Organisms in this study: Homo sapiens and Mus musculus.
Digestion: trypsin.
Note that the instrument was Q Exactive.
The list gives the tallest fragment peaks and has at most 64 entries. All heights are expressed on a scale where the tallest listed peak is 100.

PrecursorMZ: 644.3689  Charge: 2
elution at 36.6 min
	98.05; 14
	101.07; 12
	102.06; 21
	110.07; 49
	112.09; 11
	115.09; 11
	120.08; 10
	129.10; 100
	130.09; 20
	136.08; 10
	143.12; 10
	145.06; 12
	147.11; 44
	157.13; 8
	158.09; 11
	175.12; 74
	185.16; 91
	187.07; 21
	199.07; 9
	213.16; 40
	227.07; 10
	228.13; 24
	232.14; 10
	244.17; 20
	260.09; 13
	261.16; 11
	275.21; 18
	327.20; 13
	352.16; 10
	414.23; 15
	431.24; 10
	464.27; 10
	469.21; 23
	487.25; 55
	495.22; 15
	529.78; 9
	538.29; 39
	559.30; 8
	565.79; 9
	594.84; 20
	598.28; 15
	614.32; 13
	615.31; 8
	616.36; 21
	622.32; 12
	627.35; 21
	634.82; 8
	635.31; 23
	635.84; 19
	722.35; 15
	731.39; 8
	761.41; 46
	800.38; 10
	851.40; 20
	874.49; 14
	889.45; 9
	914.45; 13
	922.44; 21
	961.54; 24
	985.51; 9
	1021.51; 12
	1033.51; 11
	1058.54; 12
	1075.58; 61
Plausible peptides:
#1 VLNSLTQQEKK | 99%
Calculated monoisotopic mass: 1286.7194 Da | Mass error: +3.0 ppm | Explained intensity: 45% | Cleavages seen: 7 of 10 | Stretches of unproven order: T6-E9
Marked peaks:
	98.05; 14 <unknown>
	101.07; 12 <imm. Q>
	102.06; 21 <imm. E>
	110.07; 49 <unknown>
	112.09; 11 <unknown>
	115.09; 11 <unknown>
	120.08; 10 <unknown>
	129.10; 100 <y1-18>
	130.09; 20 <y1-17>
	136.08; 10 <unknown>
	143.12; 10 <unknown>
	145.06; 12 <unknown>
	147.11; 44 <y1>
	157.13; 8 <unknown>
	158.09; 11 <unknown>
	175.12; 74 <unknown>
	185.16; 91 <a2>
	187.07; 21 <unknown>
	199.07; 9 <unknown>
	213.16; 40 <b2>
	227.07; 10 <unknown>
	228.13; 24 <unknown>
	232.14; 10 <unknown>
	244.17; 20 <unknown>
	260.09; 13 <unknown>
	261.16; 11 <unknown>
	275.21; 18 <y2>
	327.20; 13 <b3>
	352.16; 10 <unknown>
	414.23; 15 <b4>
	431.24; 10 <unknown>
	464.27; 10 <unknown>
	469.21; 23 <unknown>
	487.25; 55 <unknown>
	495.22; 15 <unknown>
	529.78; 9 <y9-17(2+)>
	538.29; 39 <y9(2+)>
	559.30; 8 <unknown>
	565.79; 9 <unknown>
	594.84; 20 <y10(2+)>
	598.28; 15 <unknown>
	614.32; 13 <unknown>
	615.31; 8 <unknown>
	616.36; 21 <unknown>
	622.32; 12 <unknown>
	627.35; 21 <unknown>
	634.82; 8 <unknown>
	635.31; 23 <unknown>
	635.84; 19 <unknown>
	722.35; 15 <unknown>
	731.39; 8 <unknown>
	761.41; 46 <y6>
	800.38; 10 <unknown>
	851.40; 20 <unknown>
	874.49; 14 <y7>
	889.45; 9 <unknown>
	914.45; 13 <unknown>
	922.44; 21 <unknown>
	961.54; 24 <y8>
	985.51; 9 <unknown>
	1021.51; 12 <unknown>
	1033.51; 11 <unknown>
	1058.54; 12 <y9-17>
	1075.58; 61 <y9>